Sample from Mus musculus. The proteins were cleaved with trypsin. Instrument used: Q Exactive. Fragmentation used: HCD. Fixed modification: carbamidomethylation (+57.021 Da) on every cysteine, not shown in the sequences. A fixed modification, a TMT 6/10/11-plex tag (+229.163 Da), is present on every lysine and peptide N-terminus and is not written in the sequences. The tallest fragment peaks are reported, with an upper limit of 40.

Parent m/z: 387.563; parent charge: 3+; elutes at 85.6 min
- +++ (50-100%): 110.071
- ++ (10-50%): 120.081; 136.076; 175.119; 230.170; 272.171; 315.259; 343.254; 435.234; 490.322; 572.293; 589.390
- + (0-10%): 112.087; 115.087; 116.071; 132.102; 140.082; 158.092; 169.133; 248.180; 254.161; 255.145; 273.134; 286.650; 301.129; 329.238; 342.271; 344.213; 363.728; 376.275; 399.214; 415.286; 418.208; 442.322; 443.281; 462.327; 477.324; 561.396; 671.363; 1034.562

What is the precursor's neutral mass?
1159.667 Da, found by subtracting 1.00728 from the m/z and multiplying the difference by 3.

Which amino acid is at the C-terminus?
Arginine [R].

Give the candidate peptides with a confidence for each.
IFVHYPR
How sure: 0.99

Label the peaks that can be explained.
110.07: immonium H, 490.32: b2, 343.25: b1, 175.12: y1, 230.17: whole tag, 272.17: y2, 120.08: immonium F, 435.23: y3, 589.39: b3, 572.29: y4, 315.26: a1, 136.08: immonium Y, 255.15: y2-NH3, 273.13: int. HY-CO, 301.13: int. HY, 286.65: y4++, 462.33: a2, 561.40: a3, 158.09: y1-NH3, 418.21: y3-NH3, 112.09: immonium R-NH3, 363.73: b4++, 254.16: y2-H2O, 671.36: y5

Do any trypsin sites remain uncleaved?
Count: 0.

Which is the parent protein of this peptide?
Evolutionarily conserved signaling intermediate in Toll pathway, mitochondrial (Ecsit, Q9QZH6), residues 150 to 156.

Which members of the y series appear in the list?
y1, y2, y3, y4 and y5.